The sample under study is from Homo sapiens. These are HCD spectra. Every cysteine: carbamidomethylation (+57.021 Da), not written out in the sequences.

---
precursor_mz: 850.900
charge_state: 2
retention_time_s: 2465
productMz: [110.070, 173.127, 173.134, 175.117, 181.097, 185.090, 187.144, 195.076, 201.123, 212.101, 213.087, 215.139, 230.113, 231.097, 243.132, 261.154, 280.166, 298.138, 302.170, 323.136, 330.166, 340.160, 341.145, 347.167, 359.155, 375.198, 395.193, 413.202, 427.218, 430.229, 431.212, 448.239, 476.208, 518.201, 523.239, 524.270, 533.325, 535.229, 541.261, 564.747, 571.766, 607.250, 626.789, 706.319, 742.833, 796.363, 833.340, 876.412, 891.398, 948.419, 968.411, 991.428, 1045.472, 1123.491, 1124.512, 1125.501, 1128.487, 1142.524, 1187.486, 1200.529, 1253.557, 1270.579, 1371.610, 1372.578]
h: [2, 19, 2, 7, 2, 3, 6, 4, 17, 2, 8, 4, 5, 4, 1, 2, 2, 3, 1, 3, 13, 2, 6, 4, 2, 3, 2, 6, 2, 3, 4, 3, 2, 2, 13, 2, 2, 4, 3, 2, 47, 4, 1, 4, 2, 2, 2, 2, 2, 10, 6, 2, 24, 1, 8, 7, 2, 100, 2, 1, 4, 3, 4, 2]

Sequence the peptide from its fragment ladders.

From precursor m/z 850.900 and charge 2+, the neutral mass comes to 1699.785 Da.

y ladder (C-terminus first), start = water + proton (19.018):
y1 175.117: +156.099 = R
y3 347.167: +172.050 = maybe D + G; order not shown
y4 476.208: +129.041 = E
y5 607.250: +131.042 = M
y6 706.319: +99.069 = V
y8 891.398: +185.079 = maybe A + N, or G + Q; order not shown
y9 948.419: +57.021 = G
y10 1045.472: +97.053 = P
y11 1142.524: +97.052 = P
y12 1270.579: +128.055 = Q
MH+ exceeds the last y ion by 430.21, corresponding to a gap of unknown composition

b fragments, read from the N-terminus, starting with one proton (1.007):
b2 201.123: +200.116 = maybe L/I + S, or T + V; order not shown
b3 330.166: +129.043 = E
b4 431.212: +101.046 = T

From these steps alone: <200.116>ETQPPG<185.079>VME<172.050>R.

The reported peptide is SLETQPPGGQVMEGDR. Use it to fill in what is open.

SL weighs 200.116, for the gap of 200.116.
GQ weighs 185.080, for the gap of 185.079.
GD weighs 172.048, for the gap of 172.050.
The peptide's calculated mass is 1699.784 Da.

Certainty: almost certain, 99%
Peak assignments: 175.117 [y1], 347.167 [y3], 476.208 [y4], 607.250 [y5], 706.319 [y6], 891.398 [y8], 948.419 [y9], 1045.472 [y10], 523.239 [y10++], 1142.524 [y11], 571.766 [y11++], 1270.579 [y12], 201.123 [b2], 330.166 [b3], 431.212 [b4], 1124.512 [y11-H2O], 1125.501 [y11-NH3], 1253.557 [y12-NH3], 626.789 [y12-H2O++], 413.202 [b4-H2O], 541.261 [b5-H2O], 173.127 [a2], 302.170 [a3], 212.101 [internal PGG], 213.087 [internal ET-H2O], 215.139 [internal LE-CO], 230.113 [internal TQ], 231.097 [internal ET], 243.132 [internal LE], 340.160 [internal PGGQ], 341.145 [internal ETQ-H2O], 359.155 [internal ETQ]